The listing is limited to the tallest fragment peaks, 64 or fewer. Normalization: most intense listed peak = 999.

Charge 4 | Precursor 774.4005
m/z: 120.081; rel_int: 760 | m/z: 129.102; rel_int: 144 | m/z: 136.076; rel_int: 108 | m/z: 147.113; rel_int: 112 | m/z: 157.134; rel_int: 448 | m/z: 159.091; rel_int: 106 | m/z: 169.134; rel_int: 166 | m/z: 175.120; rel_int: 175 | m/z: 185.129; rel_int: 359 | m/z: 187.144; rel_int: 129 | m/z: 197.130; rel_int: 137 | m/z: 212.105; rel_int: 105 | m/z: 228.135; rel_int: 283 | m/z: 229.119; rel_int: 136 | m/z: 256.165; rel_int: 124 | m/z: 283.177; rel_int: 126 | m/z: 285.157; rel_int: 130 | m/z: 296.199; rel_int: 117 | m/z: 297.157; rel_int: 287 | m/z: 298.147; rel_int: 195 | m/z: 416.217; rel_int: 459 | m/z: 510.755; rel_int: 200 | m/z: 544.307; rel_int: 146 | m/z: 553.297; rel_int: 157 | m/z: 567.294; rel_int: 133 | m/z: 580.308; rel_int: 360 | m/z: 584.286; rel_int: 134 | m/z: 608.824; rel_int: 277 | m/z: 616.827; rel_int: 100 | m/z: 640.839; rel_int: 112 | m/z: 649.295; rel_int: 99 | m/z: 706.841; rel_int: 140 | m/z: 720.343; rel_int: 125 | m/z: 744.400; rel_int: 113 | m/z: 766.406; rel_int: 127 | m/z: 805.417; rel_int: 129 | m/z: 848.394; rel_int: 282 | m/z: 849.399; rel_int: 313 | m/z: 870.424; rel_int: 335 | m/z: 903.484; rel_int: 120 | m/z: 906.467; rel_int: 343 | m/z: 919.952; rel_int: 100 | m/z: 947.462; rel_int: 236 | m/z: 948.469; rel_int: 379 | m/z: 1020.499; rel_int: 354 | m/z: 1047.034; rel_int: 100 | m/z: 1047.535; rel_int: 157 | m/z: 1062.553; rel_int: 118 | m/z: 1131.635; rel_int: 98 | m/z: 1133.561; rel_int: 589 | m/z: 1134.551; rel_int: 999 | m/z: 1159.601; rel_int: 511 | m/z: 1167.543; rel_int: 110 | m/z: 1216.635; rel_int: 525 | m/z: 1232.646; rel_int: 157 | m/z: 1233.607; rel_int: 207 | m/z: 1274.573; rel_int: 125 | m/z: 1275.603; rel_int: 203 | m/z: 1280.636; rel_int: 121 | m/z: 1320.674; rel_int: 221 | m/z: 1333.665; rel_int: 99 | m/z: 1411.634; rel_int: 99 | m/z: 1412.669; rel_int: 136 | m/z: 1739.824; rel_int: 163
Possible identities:
#1 ALFPVVLGHEC[+57.0215]AGIVESVGPGVTNFKPGDK - probable, 90%
Formula: C140H220N36O41S
Calculated mass: 3093.5957 Da
Explained intensity: 37%
Protein: All-trans-retinol dehydrogenase [NAD(+)] ADH4 (Adh4, Q9QYY9)
Location: 60-89
Protein's organism: Mus musculus
Observed mass: 3093.573 Da
Order taken from the database: A1-L2, F3-P4, V5-V15, E16-V18, G21-V22, N24-F25, P27-D29
Identified fragments:
ion	m/z
imm. F	120.081
y1-H2O	129.102
y1	147.113
a2	157.134
b2	185.129
internal GPG	212.105
internal KPG	283.177
internal PVV	296.199
y4	416.217
y5	544.307
y11²⁺	580.308
y12²⁺	608.824
y15²⁺	766.406
y7	805.417
y8	906.467
y10	1062.553
y11	1159.601
y12	1216.635
y26²⁺	1333.665

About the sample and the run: The analysed material came from Mus musculus. The study asks how amino acids regulate ammonia removal and shows that SIRT4 removes lysine carbamylation from ornithine transcarbamylase (OTC K307) to inactivate it. These two runs are carbamyl-lysine-enriched peptide analyses of mouse liver, used to screen for carbamylated proteins. Conditions of this sample: material: liver; extract: carbamyl-lysine peptide immunoenrichment. The sample was digested using trypsin. Instrument: Orbitrap Fusion Lumos (fragmentation by HCD).